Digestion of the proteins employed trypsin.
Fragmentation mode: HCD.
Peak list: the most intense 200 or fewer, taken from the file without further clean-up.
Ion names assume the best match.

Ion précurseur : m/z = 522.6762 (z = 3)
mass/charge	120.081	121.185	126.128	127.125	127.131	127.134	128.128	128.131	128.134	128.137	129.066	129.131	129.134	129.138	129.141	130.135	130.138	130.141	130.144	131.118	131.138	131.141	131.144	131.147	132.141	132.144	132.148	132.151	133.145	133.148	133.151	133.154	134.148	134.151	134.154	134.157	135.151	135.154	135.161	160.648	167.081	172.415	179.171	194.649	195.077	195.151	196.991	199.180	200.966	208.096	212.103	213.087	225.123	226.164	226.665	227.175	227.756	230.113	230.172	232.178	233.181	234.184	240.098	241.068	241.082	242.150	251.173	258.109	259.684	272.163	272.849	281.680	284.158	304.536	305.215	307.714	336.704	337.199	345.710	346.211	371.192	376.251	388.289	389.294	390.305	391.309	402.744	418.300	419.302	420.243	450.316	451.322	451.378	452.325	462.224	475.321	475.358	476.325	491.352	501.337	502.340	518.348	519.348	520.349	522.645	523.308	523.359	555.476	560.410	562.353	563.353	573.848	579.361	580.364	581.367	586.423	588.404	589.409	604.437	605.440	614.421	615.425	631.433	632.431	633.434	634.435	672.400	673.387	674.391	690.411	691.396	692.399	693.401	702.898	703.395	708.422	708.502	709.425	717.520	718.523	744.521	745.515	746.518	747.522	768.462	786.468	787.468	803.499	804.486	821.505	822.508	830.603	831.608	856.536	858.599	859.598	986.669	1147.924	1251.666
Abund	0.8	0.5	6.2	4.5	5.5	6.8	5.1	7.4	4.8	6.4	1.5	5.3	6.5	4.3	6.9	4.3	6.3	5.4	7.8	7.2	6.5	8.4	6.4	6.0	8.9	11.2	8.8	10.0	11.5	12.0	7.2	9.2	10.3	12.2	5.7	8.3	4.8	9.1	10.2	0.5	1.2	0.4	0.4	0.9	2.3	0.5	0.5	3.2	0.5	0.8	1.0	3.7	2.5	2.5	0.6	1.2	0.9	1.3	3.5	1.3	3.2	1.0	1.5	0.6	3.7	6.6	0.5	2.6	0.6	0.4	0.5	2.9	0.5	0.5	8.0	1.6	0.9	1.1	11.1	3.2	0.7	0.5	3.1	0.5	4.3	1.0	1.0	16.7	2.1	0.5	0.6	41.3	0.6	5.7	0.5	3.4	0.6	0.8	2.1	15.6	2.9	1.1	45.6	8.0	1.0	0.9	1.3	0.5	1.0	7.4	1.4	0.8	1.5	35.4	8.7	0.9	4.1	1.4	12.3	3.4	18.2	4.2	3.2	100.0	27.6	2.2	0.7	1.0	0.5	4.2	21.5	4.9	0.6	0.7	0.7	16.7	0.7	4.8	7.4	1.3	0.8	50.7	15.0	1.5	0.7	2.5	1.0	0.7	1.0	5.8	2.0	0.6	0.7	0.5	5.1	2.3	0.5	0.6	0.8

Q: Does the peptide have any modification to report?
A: Yes: a TMTpro tag on the N-terminus and a TMTpro tag on K8.

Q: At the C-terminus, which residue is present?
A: Residue: lysine (K).

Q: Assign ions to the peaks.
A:
- tag reporter, 126.128
- tag reporter, 127.125
- tag reporter, 127.131
- tag reporter, 127.134
- tag reporter, 128.128
- tag reporter, 128.131
- tag reporter, 128.134
- tag reporter, 128.137
- tag reporter, 129.131
- tag reporter, 129.134
- tag reporter, 129.138
- tag reporter, 129.141
- tag reporter, 130.135
- tag reporter, 130.138
- tag reporter, 130.141
- tag reporter, 130.144
- tag reporter, 131.138
- tag reporter, 131.141
- tag reporter, 131.144
- tag reporter, 131.147
- tag reporter, 132.141
- tag reporter, 132.144
- tag reporter, 132.148
- tag reporter, 132.151
- tag reporter, 133.145
- tag reporter, 133.148
- tag reporter, 133.151
- tag reporter, 133.154
- tag reporter, 134.148
- tag reporter, 134.151
- tag reporter, 134.154
- tag reporter, 134.157
- tag reporter, 135.151
- tag reporter, 135.154
- tag reporter, 135.161
- internal LI-CO, 199.180
- y1^2, 226.164
- y1^2 M+1, 226.665
- internal LI, 227.175
- internal QE-CO, 230.113
- internal QE-H2O, 240.098
- internal LQ, 242.150
- internal QE, 258.109
- y2-H2O^2, 281.680
- intact tag, 305.215
- y3-H2O^2, 345.710
- y3-H2O^2 M+1, 346.211
- internal LQE, 371.192
- a1, 390.305
- a1 M+1, 391.309
- y4-NH3^2, 402.744
- b1, 418.300
- b1 M+1, 419.302
- y1, 451.322
- y1 M+1, 452.325
- a2, 491.352
- b2-H2O, 501.337
- b2-H2O M+1, 502.340
- b2, 519.348
- b2 M+1, 520.349
- y2-H2O, 562.353
- y2-H2O M+1, 563.353
- y2, 580.364
- y2 M+1, 581.367
- a3, 604.437
- a3 M+1, 605.440
- b3-H2O, 614.421
- b3-H2O M+1, 615.425
- b3, 632.431
- b3 M+1, 633.434
- b3 M+2, 634.435
- y3-H2O, 690.411
- y3-NH3, 691.396
- y3-NH3 M+1, 692.399
- y3-NH3 M+2, 693.401
- y3, 708.422
- y3 M+1, 709.425
- a4, 717.520
- a4 M+1, 718.523
- b4, 745.515
- b4 M+1, 746.518
- b4 M+2, 747.522
- y4-H2O, 803.499
- y4-NH3, 804.486
- y4, 821.505
- y4 M+1, 822.508
- a5, 830.603
- b5, 858.599
- b5 M+1, 859.598

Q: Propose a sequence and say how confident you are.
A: [TMTpro]-LTLILQEK[TMTpro] [0.99]

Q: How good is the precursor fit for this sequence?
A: From the calculated m/z, 522.6756, an error of +1.2 ppm follows.

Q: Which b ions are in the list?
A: b1, b2, b3, b4 and b5.